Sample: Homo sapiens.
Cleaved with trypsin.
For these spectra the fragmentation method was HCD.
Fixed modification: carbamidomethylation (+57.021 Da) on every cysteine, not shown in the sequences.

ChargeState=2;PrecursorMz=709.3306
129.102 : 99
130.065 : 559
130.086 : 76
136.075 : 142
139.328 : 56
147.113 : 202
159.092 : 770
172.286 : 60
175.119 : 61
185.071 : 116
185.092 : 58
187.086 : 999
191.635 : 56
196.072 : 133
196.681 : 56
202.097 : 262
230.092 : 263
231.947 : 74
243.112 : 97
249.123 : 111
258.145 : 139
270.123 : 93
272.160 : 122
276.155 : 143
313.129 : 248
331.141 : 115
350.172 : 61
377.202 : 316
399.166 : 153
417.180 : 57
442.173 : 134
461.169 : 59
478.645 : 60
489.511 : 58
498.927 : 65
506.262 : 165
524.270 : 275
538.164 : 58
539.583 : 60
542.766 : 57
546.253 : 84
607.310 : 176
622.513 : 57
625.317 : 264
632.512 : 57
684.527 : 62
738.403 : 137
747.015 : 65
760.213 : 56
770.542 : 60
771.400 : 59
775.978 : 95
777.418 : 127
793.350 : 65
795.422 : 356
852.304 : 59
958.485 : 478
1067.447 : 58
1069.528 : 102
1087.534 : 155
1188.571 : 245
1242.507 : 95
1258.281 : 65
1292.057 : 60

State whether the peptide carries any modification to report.
Yes, the following: carbamylation on the N-terminus.

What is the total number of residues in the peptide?
It contains 11 residues.

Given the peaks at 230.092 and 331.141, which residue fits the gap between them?
Taking the difference yields 101.049, in agreement with threonine (T), residue mass 101.048.

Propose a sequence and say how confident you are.
(carb)-WTEYGLTFTEK (90%)

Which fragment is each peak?
y1-H2O 129.102
y1-NH3 130.086
Imm-Y 136.075
y1 147.113
Imm-W 159.092
a1 202.097
b1 230.092
internal TF 249.123
y2-H2O 258.145
internal GLT 272.160
y2 276.155
b2-H2O 313.129
b2 331.141
internal TFT 350.172
y3 377.202
b3-H2O 442.173
y4-H2O 506.262
y4 524.270
y5-H2O 607.310
y5 625.317
y6 738.403
y7-H2O 777.418
b6 793.350
y7 795.422
y8 958.485
y9-H2O 1069.528
y9 1087.534
y10 1188.571

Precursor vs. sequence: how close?
theoretical_mz=709.3353; error=-6.7 ppm.

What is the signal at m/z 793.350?
The identity of the m/z 793.350 peak is b6: the first 6 residues (WTEYGL), charge 1+.

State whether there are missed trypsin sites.
No missed sites.